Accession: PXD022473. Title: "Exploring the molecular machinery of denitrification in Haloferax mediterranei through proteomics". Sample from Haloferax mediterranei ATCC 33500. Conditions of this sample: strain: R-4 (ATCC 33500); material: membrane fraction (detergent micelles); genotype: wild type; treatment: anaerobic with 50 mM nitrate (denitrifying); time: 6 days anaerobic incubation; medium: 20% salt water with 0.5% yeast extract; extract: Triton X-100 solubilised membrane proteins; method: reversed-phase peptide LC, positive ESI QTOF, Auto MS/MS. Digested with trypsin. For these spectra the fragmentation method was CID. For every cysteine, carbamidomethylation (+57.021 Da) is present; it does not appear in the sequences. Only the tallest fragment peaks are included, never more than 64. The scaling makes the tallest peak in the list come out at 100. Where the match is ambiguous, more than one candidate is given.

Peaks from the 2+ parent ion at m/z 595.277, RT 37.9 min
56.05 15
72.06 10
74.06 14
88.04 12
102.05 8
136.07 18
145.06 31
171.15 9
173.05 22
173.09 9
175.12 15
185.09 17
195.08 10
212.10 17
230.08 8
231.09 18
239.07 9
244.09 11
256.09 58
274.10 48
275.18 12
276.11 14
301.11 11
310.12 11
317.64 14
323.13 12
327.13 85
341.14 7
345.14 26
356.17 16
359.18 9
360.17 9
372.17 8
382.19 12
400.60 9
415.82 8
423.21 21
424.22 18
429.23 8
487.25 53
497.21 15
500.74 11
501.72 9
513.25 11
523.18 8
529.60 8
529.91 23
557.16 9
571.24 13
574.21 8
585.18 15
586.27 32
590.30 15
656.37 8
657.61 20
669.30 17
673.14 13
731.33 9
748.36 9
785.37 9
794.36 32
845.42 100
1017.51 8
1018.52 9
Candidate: [Carbamyl]-ETAPNFPDQK (strong, 90%)
PTMs: carbamylation on the N-terminus | Monoisotopic mass: 1188.5411 Da
Ions assigned: y(2) (275.18), y(4) (487.25), y(6) (748.36), y(7) (845.42), y(7)(2+) (423.21), y(9) (1017.51), b(1) (173.05), b(2) (274.10), b(3) (345.14), y(6)-NH3 (731.33), y(9)-NH3(2+) (500.74), b(2)-H2O (256.09), b(3)-H2O (327.13), a(1) (145.06), p-H2O(2+) (586.27), internal-PN (212.10), immonium T (74.06), immonium E (102.05), y(9) isotope (1018.52)